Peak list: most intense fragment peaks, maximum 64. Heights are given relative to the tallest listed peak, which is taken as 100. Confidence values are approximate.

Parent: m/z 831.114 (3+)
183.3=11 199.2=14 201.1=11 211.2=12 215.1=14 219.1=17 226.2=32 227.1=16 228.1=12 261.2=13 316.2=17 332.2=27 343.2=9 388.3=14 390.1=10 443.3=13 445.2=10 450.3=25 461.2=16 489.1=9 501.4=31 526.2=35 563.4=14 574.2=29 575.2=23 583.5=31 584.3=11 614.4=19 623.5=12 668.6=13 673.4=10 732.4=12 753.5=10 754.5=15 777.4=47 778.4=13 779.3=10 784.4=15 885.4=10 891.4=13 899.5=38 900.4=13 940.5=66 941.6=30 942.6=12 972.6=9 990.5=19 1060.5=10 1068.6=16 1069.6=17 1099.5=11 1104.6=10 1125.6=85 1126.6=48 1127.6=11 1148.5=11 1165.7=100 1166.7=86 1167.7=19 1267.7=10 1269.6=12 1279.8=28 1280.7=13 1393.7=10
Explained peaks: 388.3 y3 +VNR | 501.4 y4 +L | 614.4 y5 +L | 777.4 y6 +Y | 940.5 y7 +Y | 1068.6 y8 +Q | 1165.7 y9 +P | 583.5 y9++ | 1279.8 y10 +N | 754.5 y12++ +DL | 332.2 b3 +IAM(+15.99) | 445.2 b4 +L | 574.2 b5 +E | 784.4 b7 +PL | 885.4 b8 +T | 1099.5 b10 +VD | 778.4 y6 isotope | 941.6 y7 isotope | 1166.7 y9 isotope | 1280.7 y10 isotope
Suggested sequence: IAM(+15.99)LEPLTVDLNPQYYLLVNR
Confidence in the match: 99%
PTMs: oxidation on M3; Molecular formula: C114H183N27O33S; Bond coverage: 15 of 20; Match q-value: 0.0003; Organism: Homo sapiens; Neutral mass: 2490.320 Da; Residues the ladder does not order: I1-M3, P6-L7, V19-R21

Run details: Species in the dataset: Homo sapiens and Mus musculus. Conditions of this sample: extract: in-gel tryptic digest. Cleavage enzyme: trypsin. Run on Orbitrap Fusion Lumos, fragmented with HCD. Fragment m/z values are accurate only to about 0.5.